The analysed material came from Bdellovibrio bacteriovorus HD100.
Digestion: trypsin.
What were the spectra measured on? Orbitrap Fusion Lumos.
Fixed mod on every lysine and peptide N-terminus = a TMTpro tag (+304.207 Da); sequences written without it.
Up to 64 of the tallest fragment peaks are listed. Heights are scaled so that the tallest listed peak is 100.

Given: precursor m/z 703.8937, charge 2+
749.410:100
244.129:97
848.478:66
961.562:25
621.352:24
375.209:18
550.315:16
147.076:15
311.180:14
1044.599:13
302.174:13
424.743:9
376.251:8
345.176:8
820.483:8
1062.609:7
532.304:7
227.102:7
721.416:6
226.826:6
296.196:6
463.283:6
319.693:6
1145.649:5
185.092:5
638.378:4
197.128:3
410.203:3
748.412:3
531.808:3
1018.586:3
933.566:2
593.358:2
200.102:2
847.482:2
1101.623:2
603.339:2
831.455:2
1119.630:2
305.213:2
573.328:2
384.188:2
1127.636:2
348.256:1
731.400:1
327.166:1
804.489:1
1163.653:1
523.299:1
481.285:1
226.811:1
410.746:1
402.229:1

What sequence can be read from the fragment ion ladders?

For precursor m/z 703.8937 and charge 2+: neutral mass 1405.773 Da.

Reading the y ions from the C-terminus, with water plus a proton (19.018) as the start:
y1 147.076: +128.058 = Q
y2 244.129: +97.053 = P
y3 345.176: +101.047 = T
End of the y ladder to MH+: 1061.60 = a gap that this step does not resolve

With a proton (1.007) as the starting point, the b ladder from the N-terminus reads:
b1 376.251: +375.244 = A with the terminal +304.21
b2 463.283: +87.032 = S
b3 550.315: +87.032 = S
b4 621.352: +71.037 = A
b5 749.410: +128.058 = Q
b6 848.478: +99.068 = V
b7 961.562: +113.084 = L/I
b8 1062.609: +101.047 = T
b9 1163.653: +101.044 = T
Last b -> MH+ - H2O (whole peptide): 225.12 = a gap that could be P + Q

Peptide: ASSAQVITTPQ | calculated mass: 1405.774 Da. The ladders do not distinguish L from I.

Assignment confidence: 0.99
Peak assignments:
749.410 → b5
244.129 → y2
848.478 → b6
961.562 → b7
621.352 → b4
550.315 → b3
147.076 → y1
1044.599 → b8-H2O
376.251 → b1
345.176 → y3
820.483 → a6
1062.609 → b8
532.304 → b3-H2O
227.102 → y2-NH3
721.416 → a5
463.283 → b2
1145.649 → b9-H2O
933.566 → a7
593.358 → a4
200.102 → int. AQ
603.339 → b4-H2O
831.455 → b6-NH3
305.213 → whole tag
348.256 → a1
731.400 → b5-H2O
327.166 → y3-H2O
1163.653 → b9